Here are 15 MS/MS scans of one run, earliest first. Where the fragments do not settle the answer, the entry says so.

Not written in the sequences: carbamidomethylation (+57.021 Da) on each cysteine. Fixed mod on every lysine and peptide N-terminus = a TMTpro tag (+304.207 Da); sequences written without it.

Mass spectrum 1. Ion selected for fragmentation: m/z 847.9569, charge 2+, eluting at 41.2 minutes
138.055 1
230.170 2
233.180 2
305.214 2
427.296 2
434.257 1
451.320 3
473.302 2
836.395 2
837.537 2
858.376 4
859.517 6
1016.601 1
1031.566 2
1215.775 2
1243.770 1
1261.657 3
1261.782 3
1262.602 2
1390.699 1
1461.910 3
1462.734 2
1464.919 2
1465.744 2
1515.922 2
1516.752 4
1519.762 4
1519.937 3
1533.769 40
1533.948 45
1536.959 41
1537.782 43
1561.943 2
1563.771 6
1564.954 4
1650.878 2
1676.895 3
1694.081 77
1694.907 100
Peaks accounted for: 451.320 is y1 | 837.537 is y5 | 1031.566 is y7 | 1261.657 is y9 | 434.257 is b1 | 858.376 is b5 | 1694.907 is precursor | 305.214 is intact tag
Suggested sequence: ETEGDVTSVK + a sodium ion in place of a proton (+21.982 Da) (site open)
ID confidence: 40%
Neutral mass: 1693.899 Da

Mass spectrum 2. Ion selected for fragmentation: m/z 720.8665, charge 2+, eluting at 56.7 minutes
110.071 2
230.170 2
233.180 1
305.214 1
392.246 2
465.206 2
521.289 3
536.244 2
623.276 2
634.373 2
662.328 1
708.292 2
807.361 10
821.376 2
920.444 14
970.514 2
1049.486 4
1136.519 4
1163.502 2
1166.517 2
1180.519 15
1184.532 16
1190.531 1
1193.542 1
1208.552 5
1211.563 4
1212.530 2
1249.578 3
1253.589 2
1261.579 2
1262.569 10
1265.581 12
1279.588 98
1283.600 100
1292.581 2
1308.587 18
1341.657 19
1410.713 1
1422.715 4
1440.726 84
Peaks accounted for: none
Suggested sequence: none found
Neutral mass: 1439.718 Da

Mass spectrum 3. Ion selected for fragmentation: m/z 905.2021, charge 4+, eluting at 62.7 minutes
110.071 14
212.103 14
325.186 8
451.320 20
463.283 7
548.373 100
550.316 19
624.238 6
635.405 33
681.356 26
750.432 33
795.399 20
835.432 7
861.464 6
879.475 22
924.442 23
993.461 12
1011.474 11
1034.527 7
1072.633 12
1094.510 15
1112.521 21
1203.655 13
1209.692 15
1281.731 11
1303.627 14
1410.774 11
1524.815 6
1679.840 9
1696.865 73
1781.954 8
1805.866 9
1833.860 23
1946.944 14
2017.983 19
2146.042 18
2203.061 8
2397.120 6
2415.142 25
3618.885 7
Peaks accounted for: 451.320 is y1 | 548.373 is y2 | 635.405 is y3 | 750.432 is y4 | 879.475 is y5 | 1203.655 is y8 | 463.283 is b2 | 550.316 is b3 | 681.356 is b4 | 795.399 is b5 | 924.442 is b6 | 1011.474 is b7 | 1112.521 is b8 | 1833.860 is b15 | 1946.944 is b16 | 2017.983 is b17 | 2146.042 is b18 | 2203.061 is b19 | 2415.142 is b21 | 861.464 is y5-H2O | 993.461 is b7-H2O | 1094.510 is b8-H2O | 2397.120 is b21-H2O | 1805.866 is a15 | 212.103 is PN internal | 325.186 is PNL internal | 110.071 is imm H
Suggested sequence: SASMNESTPTGITDHIAQGPDPNLEDSPK
ID confidence: 99%
Modified residues: only the fixed ones; Molecular formula: C140[13C]14H247N37[15N]4O56S; Backbone bonds with an ion: 18 of 28; Protein: OCIA domain-containing protein 1 (Ociad1, Q5XIG4); Neutral mass: 3616.779 Da; Specificity: one end was not made by the enzyme

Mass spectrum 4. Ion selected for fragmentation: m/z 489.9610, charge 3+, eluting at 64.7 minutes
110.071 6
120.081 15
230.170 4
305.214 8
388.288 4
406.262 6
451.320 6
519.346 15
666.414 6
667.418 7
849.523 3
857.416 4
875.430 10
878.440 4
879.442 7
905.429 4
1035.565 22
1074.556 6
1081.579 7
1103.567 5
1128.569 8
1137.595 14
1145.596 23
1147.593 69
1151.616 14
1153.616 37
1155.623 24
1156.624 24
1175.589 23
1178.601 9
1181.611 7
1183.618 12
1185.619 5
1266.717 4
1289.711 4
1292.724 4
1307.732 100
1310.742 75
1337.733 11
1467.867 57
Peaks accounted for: 451.320 is y1 | 406.262 is b1 | 519.346 is b2 | 666.414 is b3 | 1467.867 is precursor | 120.081 is imm F | 305.214 is intact tag
Suggested sequence: TLFVTEK with a sodium ion in place of a proton (+21.982 Da) (unlocalised)
ID confidence: 40%
Neutral mass: 1466.861 Da

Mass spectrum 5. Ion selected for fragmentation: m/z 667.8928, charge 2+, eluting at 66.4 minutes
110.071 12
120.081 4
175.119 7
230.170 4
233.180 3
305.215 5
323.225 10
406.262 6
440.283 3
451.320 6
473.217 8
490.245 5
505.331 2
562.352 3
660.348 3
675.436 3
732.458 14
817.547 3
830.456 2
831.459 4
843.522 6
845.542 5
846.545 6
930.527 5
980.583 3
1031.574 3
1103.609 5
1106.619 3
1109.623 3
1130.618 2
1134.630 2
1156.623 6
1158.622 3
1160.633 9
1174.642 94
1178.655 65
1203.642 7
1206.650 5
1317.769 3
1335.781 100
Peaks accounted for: 175.119 is y1 | 490.245 is y4 | 660.348 is y6 | 830.456 is y8 | 406.262 is b1 | 505.331 is b2 | 562.352 is b3 | 675.436 is b4 | 732.458 is b5 | 845.542 is b6 | 473.217 is y4-NH3 | 817.547 is a6 | 305.215 is intact tag
Suggested sequence: TVGLGLPMSR
ID confidence: 90%
Modified residues: only the fixed ones; Molecular formula: C52[13C]7H104N14[15N]2O16S; Backbone bonds with an ion: 7 of 9; Neutral mass: 1333.771 Da; Specificity: one end was not made by the enzyme

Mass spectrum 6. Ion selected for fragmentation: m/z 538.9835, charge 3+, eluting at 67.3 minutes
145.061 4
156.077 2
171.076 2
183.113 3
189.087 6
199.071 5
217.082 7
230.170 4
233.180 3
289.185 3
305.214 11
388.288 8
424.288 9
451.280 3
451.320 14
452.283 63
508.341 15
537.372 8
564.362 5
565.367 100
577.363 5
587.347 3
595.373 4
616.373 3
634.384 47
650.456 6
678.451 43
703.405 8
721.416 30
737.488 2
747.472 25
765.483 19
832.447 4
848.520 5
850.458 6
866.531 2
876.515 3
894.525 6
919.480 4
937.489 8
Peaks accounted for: 451.320 is y1 | 508.341 is y2 | 577.363 is y3 | 289.185 is y3 2+ | 634.384 is y4 | 721.416 is y5 | 850.458 is y6 | 937.489 is y7 | 452.283 is b1 | 565.367 is b2 | 678.451 is b3 | 765.483 is b4 | 894.525 is b5 | 616.373 is y4-H2O | 703.405 is y5-H2O | 832.447 is y6-H2O | 919.480 is y7-H2O | 747.472 is b4-H2O | 876.515 is b5-H2O | 424.288 is a1 | 537.372 is a2 | 650.456 is a3 | 737.488 is a4 | 866.531 is a5 | 145.061 is SG internal | 189.087 is SE-CO internal | 199.071 is SE-H2O internal | 217.082 is SE internal | 305.214 is intact tag
Suggested sequence: FLLSESGS(-h2o)GK
ID confidence: 90%
Modified residues: dehydration on S8; Molecular formula: C61[13C]14H121N13[15N]4O21; Backbone bonds with an ion: 9 of 9; Protein: hexokinase (Hk1, A0A8I6AUZ1); Neutral mass: 1613.929 Da

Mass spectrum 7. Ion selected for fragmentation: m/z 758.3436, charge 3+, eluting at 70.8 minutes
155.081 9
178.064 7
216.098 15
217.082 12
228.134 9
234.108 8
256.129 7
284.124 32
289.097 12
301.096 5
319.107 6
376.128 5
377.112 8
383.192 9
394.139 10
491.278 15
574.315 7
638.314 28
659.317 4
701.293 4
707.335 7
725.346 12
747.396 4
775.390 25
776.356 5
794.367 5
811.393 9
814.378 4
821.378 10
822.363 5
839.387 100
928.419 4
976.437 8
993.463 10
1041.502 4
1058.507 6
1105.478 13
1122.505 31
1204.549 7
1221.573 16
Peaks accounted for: 234.108 is y2 | 394.139 is y3 | 491.278 is b2 | 638.314 is b3 | 725.346 is b4 | 839.387 is b5 | 993.463 is b7 | 1122.505 is b8 | 1221.573 is b9 | 216.098 is y2-H2O | 217.082 is y2-NH3 | 376.128 is y3-H2O | 377.112 is y3-NH3 | 574.315 is b3-CH4SO | 707.335 is b4-H2O | 775.390 is b5-CH4SO | 821.378 is b5-H2O | 822.363 is b5-NH3 | 976.437 is b7-NH3 | 1058.507 is b8-CH4SO | 1105.478 is b8-NH3 | 1204.549 is b9-NH3 | 811.393 is a5 | 155.081 is PG internal | 228.134 is LN internal | 284.124 is PGE internal | 289.097 is CQ internal | 301.096 is CSA-H2O internal | 319.107 is CSA internal | 383.192 is PGEV internal
Suggested sequence: GEM(ox)SNPGEVCSALNLCQS
ID confidence: 99%
Modified residues: oxidation on M3; Molecular formula: C84[13C]7H150N24[15N]2O35S3; Backbone bonds with an ion: 9 of 17; Protein: Prosaposin (Psap, P10960); Neutral mass: 2272.009 Da; Specificity: one end was not made by the enzyme

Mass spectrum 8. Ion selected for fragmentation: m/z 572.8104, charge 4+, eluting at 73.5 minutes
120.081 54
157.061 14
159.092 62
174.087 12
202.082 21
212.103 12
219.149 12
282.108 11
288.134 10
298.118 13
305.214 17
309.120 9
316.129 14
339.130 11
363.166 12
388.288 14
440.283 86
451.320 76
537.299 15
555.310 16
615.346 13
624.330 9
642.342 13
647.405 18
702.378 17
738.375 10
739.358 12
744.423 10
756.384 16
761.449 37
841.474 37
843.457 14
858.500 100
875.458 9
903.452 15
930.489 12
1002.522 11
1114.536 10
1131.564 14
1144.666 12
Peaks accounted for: 451.320 is y1 | 647.405 is y3 | 761.449 is y4 | 858.500 is y5 | 756.384 is b4 | 903.452 is b5 | 1002.522 is b6 | 1131.564 is b7 | 744.423 is y4-NH3 | 841.474 is y5-NH3 | 738.375 is b4-H2O | 739.358 is b4-NH3 | 1114.536 is b7-NH3 | 875.458 is a5 | 212.103 is PN internal | 288.134 is EW-CO internal | 298.118 is EW-H2O internal | 309.120 is PNN(-nh3) internal | 316.129 is EW internal | 120.081 is imm F | 159.092 is imm W | 305.214 is intact tag
Suggested sequence: NSSYFVEWIPNN(-nh3)VK
ID confidence: 60%
Other contenders: NSSYFVEWIPN(-nh3)NVK (10%)
The site of the modification is ambiguous.
Neutral mass: 2287.212 Da

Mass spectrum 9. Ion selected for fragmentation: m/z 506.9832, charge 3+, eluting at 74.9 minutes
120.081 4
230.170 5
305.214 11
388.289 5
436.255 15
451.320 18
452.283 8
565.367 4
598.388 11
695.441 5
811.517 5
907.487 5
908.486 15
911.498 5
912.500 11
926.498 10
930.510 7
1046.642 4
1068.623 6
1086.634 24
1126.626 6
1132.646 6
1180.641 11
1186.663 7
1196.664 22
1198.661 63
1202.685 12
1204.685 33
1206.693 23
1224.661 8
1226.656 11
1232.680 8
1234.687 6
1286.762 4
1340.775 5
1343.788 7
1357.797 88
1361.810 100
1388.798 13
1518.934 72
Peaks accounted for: none
Suggested sequence: no confident match
Neutral mass: 1517.928 Da

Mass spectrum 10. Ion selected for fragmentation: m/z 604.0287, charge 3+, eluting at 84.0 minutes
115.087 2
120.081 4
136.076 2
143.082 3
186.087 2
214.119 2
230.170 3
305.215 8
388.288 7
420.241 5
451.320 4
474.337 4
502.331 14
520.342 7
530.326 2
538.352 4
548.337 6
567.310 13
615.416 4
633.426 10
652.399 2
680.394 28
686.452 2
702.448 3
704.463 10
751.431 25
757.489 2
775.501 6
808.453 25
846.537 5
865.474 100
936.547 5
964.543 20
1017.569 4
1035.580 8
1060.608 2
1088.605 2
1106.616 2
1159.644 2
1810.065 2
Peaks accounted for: 451.320 is y1 | 520.342 is y2 | 633.426 is y3 | 704.463 is y4 | 775.501 is y5 | 846.537 is y6 | 530.326 is y9 2+ | 420.241 is b1 | 567.310 is b2 | 680.394 is b3 | 751.431 is b4 | 808.453 is b5 | 865.474 is b6 | 964.543 is b7 | 1035.580 is b8 | 1106.616 is b9 | 502.331 is y2-H2O | 615.416 is y3-H2O | 686.452 is y4-H2O | 757.489 is y5-H2O | 1017.569 is b8-H2O | 1088.605 is b9-H2O | 1159.644 is b10-H2O | 652.399 is a3 | 936.547 is a7 | 1810.065 is precursor | 115.087 is AA-CO internal | 143.082 is AA internal | 186.087 is AGG internal | 214.119 is GGV internal | 120.081 is imm F | 305.215 is intact tag
Suggested sequence: DFLAGGVAAAIS(-h2o)K
ID confidence: 90%
Modified residues: dehydration on S12; Molecular formula: C71[13C]14H138N16[15N]4O22; Backbone bonds with an ion: 12 of 12; Neutral mass: 1809.064 Da

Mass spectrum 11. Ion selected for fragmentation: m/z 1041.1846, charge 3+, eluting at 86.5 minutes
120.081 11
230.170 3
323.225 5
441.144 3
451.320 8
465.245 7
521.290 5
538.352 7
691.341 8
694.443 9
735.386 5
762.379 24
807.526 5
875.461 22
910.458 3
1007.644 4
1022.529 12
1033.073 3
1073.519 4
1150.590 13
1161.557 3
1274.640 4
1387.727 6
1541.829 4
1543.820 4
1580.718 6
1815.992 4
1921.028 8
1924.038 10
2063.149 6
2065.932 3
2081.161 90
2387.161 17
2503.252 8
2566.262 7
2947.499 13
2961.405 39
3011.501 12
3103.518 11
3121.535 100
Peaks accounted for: 1541.829 is y14 | 2387.161 is y21 | 735.386 is b4 | 1580.718 is b11 | 2065.932 is b15 | 3121.535 is precursor
Suggested sequence: VTN(deam)DARENEMDENLEQVSGIIGNLR
ID confidence: 50%
Neutral mass: 3120.532 Da

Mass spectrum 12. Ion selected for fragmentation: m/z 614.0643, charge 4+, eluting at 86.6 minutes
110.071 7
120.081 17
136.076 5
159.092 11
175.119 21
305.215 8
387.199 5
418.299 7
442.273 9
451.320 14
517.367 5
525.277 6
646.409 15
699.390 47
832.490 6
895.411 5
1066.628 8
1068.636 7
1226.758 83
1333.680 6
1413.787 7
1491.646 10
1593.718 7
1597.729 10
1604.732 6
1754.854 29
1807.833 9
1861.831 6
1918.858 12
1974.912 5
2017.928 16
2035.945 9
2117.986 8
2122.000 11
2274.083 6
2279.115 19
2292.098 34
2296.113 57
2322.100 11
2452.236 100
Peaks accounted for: 175.119 is y1 | 387.199 is y3 | 699.390 is y6 | 1807.833 is y15 | 2035.945 is y17 | 418.299 is b1 | 517.367 is b2 | 646.409 is b3 | 832.490 is b4 | 1754.854 is b12 | 2279.115 is b17 | 1491.646 is y13-NH3 | 1604.732 is y14-NH3 | 895.411 is y15-H2O 2+ | 1918.858 is y16-H2O | 2017.928 is y17-H2O | 159.092 is imm W | 305.215 is intact tag
Suggested sequence: LVEWIVMQCGPDVGRPDR + a sodium ion in place of a proton (+21.982 Da) (site open)
ID confidence: 40%
Neutral mass: 2452.228 Da

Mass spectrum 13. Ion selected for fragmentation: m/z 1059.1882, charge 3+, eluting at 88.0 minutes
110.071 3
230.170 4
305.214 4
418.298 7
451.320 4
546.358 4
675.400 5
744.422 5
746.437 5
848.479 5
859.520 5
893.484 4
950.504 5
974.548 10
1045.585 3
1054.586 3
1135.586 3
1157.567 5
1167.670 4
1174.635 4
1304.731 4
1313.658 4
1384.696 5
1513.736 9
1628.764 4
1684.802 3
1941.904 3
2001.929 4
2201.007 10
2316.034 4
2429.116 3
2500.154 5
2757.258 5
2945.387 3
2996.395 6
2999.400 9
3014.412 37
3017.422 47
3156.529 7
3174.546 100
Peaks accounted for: none
Suggested sequence: not identified
Neutral mass: 3174.543 Da

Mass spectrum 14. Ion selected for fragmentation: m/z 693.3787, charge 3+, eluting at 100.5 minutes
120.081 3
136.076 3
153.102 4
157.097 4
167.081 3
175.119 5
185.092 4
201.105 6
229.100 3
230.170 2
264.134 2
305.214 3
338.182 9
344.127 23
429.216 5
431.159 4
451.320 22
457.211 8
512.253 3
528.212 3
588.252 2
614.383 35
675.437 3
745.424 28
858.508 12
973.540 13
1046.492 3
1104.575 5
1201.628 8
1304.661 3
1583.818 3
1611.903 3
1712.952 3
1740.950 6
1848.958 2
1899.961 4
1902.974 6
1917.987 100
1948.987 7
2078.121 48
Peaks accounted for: 175.119 is y1 | 338.182 is y2 | 1611.903 is b11 | 1740.950 is b12 | 1712.952 is a12 | 2078.121 is precursor | 136.076 is imm Y | 305.214 is intact tag
Suggested sequence: NLIEQIGLLYQEYR with a sodium ion in place of a proton (+21.982 Da) (unlocalised)
ID confidence: 20%
Other contenders: QVERAAEVANAAEFIR (5%)
The evidence is split between these peptides.
Neutral mass: 2077.114 Da

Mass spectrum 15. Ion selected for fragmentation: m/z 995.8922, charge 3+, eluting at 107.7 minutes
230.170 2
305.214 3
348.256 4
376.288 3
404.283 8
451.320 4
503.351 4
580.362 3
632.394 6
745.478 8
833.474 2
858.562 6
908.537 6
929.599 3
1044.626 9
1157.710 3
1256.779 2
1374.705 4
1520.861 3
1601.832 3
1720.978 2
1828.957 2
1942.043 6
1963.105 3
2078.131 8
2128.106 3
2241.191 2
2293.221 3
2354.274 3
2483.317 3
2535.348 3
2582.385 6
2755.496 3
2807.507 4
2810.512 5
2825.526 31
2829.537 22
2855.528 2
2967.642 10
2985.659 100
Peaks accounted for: 451.320 is y1 | 580.362 is y2 | 908.537 is y5 | 1374.705 is y9 | 1601.832 is y11 | 1828.957 is y13 | 1942.043 is y14 | 2128.106 is y16 | 2241.191 is y17 | 2354.274 is y18 | 2483.317 is y19 | 2582.385 is y20 | 404.283 is b1 | 503.351 is b2 | 632.394 is b3 | 745.478 is b4 | 858.562 is b5 | 929.599 is b6 | 1044.626 is b7 | 1157.710 is b8 | 1256.779 is b9 | 1963.105 is b15 | 2078.131 is b16 | 2293.221 is b18 | 2535.348 is b20 | 376.288 is a1 | 2985.659 is precursor | 305.214 is intact tag
Suggested sequence: VVELLADIVQNISLEDSQIEK plus a sodium ion in place of a proton (+21.982 Da), site not determined
ID confidence: 90%
Protein: Cytochrome b-c1 complex subunit 1, mitochondrial (Uqcrc1, Q68FY0); Neutral mass: 2984.655 Da

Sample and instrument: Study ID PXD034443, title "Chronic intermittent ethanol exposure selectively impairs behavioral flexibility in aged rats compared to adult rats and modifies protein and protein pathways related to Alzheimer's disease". The sample analysed here came from Rattus norvegicus. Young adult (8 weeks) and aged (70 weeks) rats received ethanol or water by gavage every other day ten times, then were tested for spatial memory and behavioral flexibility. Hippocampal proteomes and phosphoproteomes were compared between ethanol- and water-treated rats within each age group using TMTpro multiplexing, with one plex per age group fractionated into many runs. Experimental condition: material: hippocampus; time: aged (70 weeks old at start); tmt mix: ethanol gavage and water gavage rats; fraction: 14. enzyme=trypsin. Instrument of acquisition: Q Exactive HF.